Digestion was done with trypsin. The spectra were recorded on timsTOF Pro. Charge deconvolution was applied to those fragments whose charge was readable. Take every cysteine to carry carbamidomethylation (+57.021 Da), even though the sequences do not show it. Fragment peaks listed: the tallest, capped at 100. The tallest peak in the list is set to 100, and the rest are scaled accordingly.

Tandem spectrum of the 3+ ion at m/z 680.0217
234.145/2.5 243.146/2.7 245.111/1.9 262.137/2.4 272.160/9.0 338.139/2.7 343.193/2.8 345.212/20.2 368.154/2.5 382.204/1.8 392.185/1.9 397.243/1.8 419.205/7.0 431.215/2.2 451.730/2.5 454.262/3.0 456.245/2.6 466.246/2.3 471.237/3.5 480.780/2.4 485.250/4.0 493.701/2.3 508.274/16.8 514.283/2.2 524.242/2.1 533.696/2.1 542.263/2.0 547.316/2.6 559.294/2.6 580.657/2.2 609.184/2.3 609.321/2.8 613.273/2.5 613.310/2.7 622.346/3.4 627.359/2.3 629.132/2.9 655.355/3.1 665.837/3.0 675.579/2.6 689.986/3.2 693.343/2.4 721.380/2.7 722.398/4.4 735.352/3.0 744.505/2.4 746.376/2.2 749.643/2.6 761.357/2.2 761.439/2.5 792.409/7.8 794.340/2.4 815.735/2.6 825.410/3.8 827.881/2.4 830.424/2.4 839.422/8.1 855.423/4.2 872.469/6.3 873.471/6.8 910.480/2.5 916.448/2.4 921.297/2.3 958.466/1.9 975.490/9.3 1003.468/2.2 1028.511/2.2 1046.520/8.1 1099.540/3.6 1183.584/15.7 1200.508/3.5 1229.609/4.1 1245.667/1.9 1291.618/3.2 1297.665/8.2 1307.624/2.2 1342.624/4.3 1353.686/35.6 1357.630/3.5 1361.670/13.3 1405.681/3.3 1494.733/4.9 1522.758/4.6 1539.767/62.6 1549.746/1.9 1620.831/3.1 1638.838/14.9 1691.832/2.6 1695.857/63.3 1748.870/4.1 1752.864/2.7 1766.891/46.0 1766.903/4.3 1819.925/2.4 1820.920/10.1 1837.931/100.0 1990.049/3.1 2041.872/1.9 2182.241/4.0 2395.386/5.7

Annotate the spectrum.
y3 345.212
y4 508.274
y5 609.321
y6 746.376
y8 975.490
y9 1046.520
y10 1183.584
y12 1353.686
y13 1539.767
y14 1638.838
y15 1695.857
y16 1766.903
y17 1837.931
y17³⁺ 613.310
b3 272.160
b4 343.193
y8-NH3 958.466
y9-H2O 1028.511
y13-NH3 1522.758
y14-H2O 1620.831
y15-H2O²⁺ 839.422
y16-H2O 1748.870
y17-H2O 1819.925
y17-NH3 1820.920
b5-H2O 382.204

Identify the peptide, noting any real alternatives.
SLAAGVWGLHAQTHTYPTK
ID confidence: firm
Other contenders: nothing close